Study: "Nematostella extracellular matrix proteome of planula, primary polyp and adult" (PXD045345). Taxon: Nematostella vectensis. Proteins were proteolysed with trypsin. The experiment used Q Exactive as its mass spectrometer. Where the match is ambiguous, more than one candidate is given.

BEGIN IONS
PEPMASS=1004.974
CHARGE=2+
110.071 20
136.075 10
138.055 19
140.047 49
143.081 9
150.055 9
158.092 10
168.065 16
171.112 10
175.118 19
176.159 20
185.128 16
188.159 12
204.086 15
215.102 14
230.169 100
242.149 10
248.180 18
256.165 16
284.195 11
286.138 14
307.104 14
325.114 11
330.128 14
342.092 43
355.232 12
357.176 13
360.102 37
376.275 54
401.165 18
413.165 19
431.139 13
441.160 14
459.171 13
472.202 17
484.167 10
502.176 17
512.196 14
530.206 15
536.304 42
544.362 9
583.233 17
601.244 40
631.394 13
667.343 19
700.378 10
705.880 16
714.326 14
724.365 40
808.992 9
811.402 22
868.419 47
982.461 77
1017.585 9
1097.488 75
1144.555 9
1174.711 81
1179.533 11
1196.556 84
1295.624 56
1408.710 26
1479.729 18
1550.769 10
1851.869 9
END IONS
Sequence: EDDVAALVVDNGSGMC(+57.02)K(+229.16) [fairly confident, 90%]
Formula: C79[13C]4H138N21[15N]O31S2; Backbone bonds with an ion: 14 of 16; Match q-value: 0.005; Organism: Nematostella vectensis; Residues whose order the peaks leave open: E1-D3
Marked peaks:
143.081 AA internal
171.112 VA internal
185.128 AL internal
215.102 DV internal
230.169 tag ion
242.149 VAA internal
256.165 AAL internal
284.195 ALV internal
286.138 DVA internal
330.128 DDV internal
342.092 b_3-H2O
355.232 VAAL internal
357.176 DVAA internal
360.102 b_3
376.275 y_1
401.165 DDVA internal
441.160 b_4-H2O
459.171 b_4
512.196 b_5-H2O
530.206 b_5
536.304 y_2
583.233 b_6-H2O
601.244 b_6
667.343 y_3
714.326 b_7
724.365 y_4
811.402 y_5
868.419 y_6
982.461 y_7
1097.488 y_8
1179.533 y_9-NH3
1196.556 y_9
1295.624 y_10
1408.710 y_11
1550.769 y_13